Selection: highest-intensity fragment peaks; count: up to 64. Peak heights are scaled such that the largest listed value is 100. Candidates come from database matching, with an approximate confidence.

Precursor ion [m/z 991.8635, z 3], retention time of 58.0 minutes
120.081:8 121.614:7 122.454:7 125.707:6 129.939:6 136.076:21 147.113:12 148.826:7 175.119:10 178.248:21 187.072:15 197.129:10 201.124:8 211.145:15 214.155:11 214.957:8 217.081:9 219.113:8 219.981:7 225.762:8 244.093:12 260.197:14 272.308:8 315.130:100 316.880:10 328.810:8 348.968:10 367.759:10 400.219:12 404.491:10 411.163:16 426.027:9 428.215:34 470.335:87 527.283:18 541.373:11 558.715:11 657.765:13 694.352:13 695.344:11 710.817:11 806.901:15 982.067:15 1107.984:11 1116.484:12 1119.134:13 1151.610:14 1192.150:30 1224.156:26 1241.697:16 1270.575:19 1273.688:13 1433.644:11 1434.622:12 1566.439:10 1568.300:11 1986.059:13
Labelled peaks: 147.113 is y1 +K | 260.197 is y2 +L | 470.335 is y4 +PL | 541.373 is y5 +A | 1224.156 is y21++ | 1273.688 is y22++ +V | 187.072 is b2 +AD | 315.130 is b3 +Q | 428.215 is b4 +I | 527.283 is b5 +V | 1192.150 is y21-CH4SO++ | 1241.697 is y22-CH4SO++ | 400.219 is a4 | 120.081 is imm. F
What it could be:
1. ADQIVFTGDLQNM(ox)RPDEILLFAPLLK 0.90
PTMs: oxidation on M13
Molecular formula: C135H217N33O40S
Bond coverage: 8 of 25
Order not fixed by the main ion series: A1-D2, F6-F21, P23-L24

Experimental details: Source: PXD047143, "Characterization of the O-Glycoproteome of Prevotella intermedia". The sample under study is from Prevotella intermedia ATCC 25611 = DSM 20706. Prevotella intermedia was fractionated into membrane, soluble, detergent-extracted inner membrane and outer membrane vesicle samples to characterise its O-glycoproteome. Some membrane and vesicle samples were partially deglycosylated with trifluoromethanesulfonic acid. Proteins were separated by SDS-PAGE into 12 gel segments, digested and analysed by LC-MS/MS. Experimental condition: strain: ATCC 25611. Digestion: trypsin. Recorded on Orbitrap Fusion Lumos.